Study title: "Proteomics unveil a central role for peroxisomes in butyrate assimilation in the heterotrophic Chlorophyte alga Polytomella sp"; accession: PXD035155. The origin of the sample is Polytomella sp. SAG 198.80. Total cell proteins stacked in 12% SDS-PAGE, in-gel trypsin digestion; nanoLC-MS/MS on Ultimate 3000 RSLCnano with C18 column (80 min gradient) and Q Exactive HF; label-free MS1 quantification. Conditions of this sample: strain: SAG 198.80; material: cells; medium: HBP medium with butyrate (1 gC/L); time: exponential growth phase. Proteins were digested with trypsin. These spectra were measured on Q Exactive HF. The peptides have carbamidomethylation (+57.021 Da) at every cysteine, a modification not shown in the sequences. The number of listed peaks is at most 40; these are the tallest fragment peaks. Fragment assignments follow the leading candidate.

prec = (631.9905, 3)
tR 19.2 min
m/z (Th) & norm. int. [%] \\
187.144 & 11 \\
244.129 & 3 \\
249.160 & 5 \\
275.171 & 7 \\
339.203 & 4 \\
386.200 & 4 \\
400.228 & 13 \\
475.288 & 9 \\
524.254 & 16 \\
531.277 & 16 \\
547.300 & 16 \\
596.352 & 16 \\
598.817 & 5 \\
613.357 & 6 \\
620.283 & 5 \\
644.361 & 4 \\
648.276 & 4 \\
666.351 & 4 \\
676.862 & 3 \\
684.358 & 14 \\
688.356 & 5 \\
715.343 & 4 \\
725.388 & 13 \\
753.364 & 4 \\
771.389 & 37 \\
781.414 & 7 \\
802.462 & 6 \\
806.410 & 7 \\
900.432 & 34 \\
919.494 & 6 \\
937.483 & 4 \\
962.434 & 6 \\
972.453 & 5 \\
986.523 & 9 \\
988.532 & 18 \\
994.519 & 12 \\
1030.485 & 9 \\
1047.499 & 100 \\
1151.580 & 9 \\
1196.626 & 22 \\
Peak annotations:
- 531.277: y5
- 598.817: y12 2+
- 644.361: y6
- 676.862: y14 2+
- 725.388: y15 2+
- 781.414: y7
- 900.432: b9
- 919.494: y9-H2O
- 1196.626: y12
Sequence: VDETPGVTTGGVHLPESAK
Confidence: good
Not ruled out: none close
Formula: C81H132N22O30; Precursor mass error: +0.9 ppm; Explained intensity: 23%; Bonds covered: 7 of 18; Source protein: 20 kDa chaperonin, chloroplastic (PPAR00522_LOCUS6160, A0A7S0UWH3); Residues the ladder does not order: V1-T4, G6-V7, G10-V12, P15-K19